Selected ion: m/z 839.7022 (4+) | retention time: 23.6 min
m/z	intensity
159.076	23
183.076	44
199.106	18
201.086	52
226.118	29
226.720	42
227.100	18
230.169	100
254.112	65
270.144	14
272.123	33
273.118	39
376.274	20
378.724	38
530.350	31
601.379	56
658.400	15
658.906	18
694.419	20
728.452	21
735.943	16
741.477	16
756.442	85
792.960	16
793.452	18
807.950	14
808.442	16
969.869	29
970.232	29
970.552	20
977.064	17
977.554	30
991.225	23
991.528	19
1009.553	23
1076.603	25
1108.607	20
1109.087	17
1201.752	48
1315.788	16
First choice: [Acetyl]-ASANPETAK[TMT6plex]PTPATVDM[Oxidation]ANPEELK[TMT6plex]K[TMT6plex]
Probability: 0.60
Observed mass: 3354.780 Da
Fragment ions: 183.076 -> b2-H2O, 201.086 -> b2, 230.169 -> intact tag, 254.112 -> b3-H2O, 270.144 -> int(TPA), 272.123 -> b3, 273.118 -> int(SAN), 376.274 -> y1, 530.350 -> int(TAK[TMT6plex]), 601.379 -> y6^2+, 658.400 -> y7^2+, 658.906 -> y7^2+ isotope, 756.442 -> int(PETAK[TMT6plex]), 1201.752 -> y6, 1315.788 -> y7

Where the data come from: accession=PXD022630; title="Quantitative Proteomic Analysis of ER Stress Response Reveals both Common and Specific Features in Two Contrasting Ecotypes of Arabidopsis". The material is from Arabidopsis thaliana. Experimental condition: material: whole seedlings. Digestion: trypsin. The spectra come from Q Exactive, and fragmentation was by HCD.